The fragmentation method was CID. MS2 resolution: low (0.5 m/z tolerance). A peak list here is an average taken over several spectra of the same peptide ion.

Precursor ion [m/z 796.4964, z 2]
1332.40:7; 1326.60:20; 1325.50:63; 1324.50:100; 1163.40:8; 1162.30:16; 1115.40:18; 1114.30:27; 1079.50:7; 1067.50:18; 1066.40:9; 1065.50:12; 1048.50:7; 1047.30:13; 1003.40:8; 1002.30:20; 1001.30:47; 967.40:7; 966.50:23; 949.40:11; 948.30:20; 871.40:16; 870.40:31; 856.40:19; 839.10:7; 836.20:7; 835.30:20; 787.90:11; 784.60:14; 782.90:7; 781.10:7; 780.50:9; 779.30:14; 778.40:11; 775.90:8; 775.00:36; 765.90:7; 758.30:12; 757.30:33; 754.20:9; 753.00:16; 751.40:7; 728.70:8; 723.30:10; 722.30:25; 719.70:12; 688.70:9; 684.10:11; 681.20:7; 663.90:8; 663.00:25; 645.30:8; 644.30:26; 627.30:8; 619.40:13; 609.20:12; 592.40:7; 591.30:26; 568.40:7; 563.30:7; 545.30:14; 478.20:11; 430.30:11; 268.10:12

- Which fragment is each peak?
  1324.50 -> y12 | 1325.50 -> y12 isotope | 1001.30 -> y9 | 757.30 -> y7 | 870.40 -> y8 | 1114.30 -> y10 | 644.30 -> y6 | 591.30 -> b6 | 722.30 -> b7 | 663.00 -> y12^2 | 1002.30 -> y9 isotope | 835.30 -> b8 | 948.30 -> b9 | 1115.40 -> y10 isotope | 871.40 -> y8 isotope | 545.30 -> y5 | 1047.30 -> b10 | 758.30 -> y7 isotope | 268.10 -> b3 | 430.30 -> y4 | 478.20 -> b5 | 949.40 -> b9 isotope | 723.30 -> b7 isotope | 627.30 -> y6-17 | 645.30 -> y6 isotope | 836.20 -> b8 isotope | 592.40 -> b6 isotope | 563.30 -> a6 | 1048.50 -> b10 isotope | 1332.40 -> b13

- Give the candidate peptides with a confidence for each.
  PGLPILMILVDAVLK
Probability correct: 99%
Next best: none

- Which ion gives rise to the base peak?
  The signal at m/z 1324.50 is annotated y12: the last 12 residues (PILMILVDAVLK), charge 1+.

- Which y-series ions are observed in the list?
  y4, y5, y6, y7, y8, y9, y10 and y12.

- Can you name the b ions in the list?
  b3, b5, b6, b7, b8, b9, b10 and b13.

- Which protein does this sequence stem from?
  Vitellogenin-1 (VTG1, P87498), residues 563 to 577.